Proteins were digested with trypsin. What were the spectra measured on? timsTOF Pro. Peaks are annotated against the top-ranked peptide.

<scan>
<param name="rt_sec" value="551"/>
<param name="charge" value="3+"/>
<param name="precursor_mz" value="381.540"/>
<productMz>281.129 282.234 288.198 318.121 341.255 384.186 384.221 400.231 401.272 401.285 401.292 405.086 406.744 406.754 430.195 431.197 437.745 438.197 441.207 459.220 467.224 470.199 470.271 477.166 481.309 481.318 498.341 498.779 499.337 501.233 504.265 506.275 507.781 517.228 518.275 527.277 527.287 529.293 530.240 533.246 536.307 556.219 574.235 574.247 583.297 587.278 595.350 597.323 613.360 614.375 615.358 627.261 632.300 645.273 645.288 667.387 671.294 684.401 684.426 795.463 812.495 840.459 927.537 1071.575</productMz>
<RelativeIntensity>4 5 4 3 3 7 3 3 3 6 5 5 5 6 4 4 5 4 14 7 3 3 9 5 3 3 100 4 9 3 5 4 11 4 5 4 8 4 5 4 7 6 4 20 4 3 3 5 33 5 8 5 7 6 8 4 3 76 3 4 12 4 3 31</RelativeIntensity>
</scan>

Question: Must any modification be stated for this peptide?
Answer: Nope.

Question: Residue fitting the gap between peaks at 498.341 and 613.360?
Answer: That is a gap of 115.019, so it matches aspartate (D) (residue mass 115.027).

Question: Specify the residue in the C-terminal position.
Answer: Arginine (R).

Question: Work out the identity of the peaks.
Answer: y(2) = 288.198; y(3) = 401.285; y(4) = 498.341; y(5) = 613.360; y(6) = 684.401; y(7) = 812.495; y(7)^2 = 406.754; y(8) = 927.537; y(9)^2 = 507.781; y(10) = 1071.575; b(5) = 459.220; b(7) = 645.288; y(4)-NH3 = 481.309; y(5)-H2O = 595.350; y(6)-NH3 = 667.387; y(7)-NH3 = 795.463; y(9)-H2O^2 = 498.779; y(10)-H2O^2 = 527.287; b(5)-H2O = 441.207; internal DKAD = 430.195

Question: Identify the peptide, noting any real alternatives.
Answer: AGSDKADPLIR
Match probability: 99%

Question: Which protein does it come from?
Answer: Beta-barrel assembly machine subunit BamF (CC_0699, Q9AAA7), residues 133 to 143.

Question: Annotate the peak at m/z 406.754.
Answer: The peak at m/z 406.754 comes from y(7)^2, that is, the last 7 residues (KADPLIR), charge 2+.

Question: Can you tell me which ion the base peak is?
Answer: For m/z 498.341, the assignment is y(4): the last 4 residues (PLIR), charge 1+.

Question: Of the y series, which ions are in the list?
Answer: y2, y3, y4, y5, y6, y7, y8, y9 and y10.